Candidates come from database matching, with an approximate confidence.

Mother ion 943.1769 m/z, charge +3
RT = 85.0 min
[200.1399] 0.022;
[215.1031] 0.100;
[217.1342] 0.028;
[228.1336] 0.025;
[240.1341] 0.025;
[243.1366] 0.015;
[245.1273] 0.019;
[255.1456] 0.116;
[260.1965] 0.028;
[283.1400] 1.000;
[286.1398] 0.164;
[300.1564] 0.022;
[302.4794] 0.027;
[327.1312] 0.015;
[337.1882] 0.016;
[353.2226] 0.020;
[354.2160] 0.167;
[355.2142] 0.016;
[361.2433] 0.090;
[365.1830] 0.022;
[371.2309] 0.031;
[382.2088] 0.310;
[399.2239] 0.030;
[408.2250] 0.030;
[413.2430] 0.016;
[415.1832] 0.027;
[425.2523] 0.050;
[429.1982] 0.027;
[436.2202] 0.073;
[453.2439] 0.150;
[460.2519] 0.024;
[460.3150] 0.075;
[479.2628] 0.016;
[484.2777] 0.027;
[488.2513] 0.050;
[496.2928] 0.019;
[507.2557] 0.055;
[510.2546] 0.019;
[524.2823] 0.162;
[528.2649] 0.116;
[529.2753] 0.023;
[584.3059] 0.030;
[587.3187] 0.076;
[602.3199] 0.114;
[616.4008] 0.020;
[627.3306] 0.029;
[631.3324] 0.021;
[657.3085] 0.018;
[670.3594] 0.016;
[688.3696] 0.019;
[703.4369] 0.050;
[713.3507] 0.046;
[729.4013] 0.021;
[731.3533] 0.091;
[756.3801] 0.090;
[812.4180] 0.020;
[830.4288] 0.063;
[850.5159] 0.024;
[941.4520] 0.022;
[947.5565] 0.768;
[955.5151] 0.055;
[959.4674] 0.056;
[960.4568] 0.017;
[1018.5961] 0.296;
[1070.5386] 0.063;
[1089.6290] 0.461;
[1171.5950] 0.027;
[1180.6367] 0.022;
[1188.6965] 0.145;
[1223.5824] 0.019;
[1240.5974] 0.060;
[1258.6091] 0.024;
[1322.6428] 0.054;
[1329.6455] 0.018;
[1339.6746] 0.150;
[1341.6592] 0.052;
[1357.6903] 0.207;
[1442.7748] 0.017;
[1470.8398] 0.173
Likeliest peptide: VDALEVEKADTSVPGQVAAPFSGVVTLK
Confidence in the match: 50%
Runners-up: VDAIEVEKADTSVPGQVAAPFSGVVTLK, 50%
The I/L forms fit the peaks equally well.
Assigned peaks for the first candidate: 260.1965 y2; 361.2433 y3; 460.3150 y4; 616.4008 y6; 703.4369 y7; 850.5159 y8; 947.5565 y9; 1018.5961 y10; 1089.6290 y11; 1188.6965 y12; 1470.8398 y15; 215.1031 b2; 286.1398 b3; 399.2239 b4; 528.2649 b5; 627.3306 b6; 756.3801 b7; 955.5151 b9; 1070.5386 b10; 1171.5950 b11; 1258.6091 b12; 1357.6903 b13; 510.2546 b5-H2O; 1240.5974 b12-H2O; 1339.6746 b13-H2O; 371.2309 a4; 200.1399 int. KA; 217.1342 int. PF-CO; 228.1336 int. QV; 240.1341 int. AAP; 243.1366 int. LE; 245.1273 int. PF; 283.1400 int. PGQ; 300.1564 int. DAL; 382.2088 int. VPGQ; 413.2430 int. ALEV; 429.1982 int. DALE; 453.2439 int. PGQVA; 488.2513 int. PFSGV; 524.2823 int. PGQVAA; 587.3187 int. PFSGVV

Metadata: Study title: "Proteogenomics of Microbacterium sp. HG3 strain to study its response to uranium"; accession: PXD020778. Material from Microbacterium sp. was analysed. The sample: strain: HG3. Peptides were produced with trypsin as the protease. The mass spectrometer was Q Exactive HF.